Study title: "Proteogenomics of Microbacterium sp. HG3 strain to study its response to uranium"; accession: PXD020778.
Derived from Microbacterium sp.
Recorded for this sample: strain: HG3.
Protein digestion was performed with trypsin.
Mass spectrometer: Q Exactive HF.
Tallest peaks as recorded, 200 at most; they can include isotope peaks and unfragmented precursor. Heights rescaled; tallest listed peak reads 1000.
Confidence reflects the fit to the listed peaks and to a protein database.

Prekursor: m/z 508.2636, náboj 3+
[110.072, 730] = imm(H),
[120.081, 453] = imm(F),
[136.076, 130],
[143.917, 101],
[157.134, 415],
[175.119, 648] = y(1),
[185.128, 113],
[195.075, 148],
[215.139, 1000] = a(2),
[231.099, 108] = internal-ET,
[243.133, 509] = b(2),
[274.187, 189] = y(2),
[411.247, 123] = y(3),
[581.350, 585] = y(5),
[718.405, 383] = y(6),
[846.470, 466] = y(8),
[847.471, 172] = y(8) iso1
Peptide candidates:
- IEETGFGAHGLHVR (0.99)
PTMs: none
Chemical formula: C67H103N21O20
Theoretical neutral mass: 1521.7688 Da
Precursor error: +0.1 ppm
Intensity explained: 86%
Bond coverage: 7 of 13
Precursor neutral mass: 1521.769 Da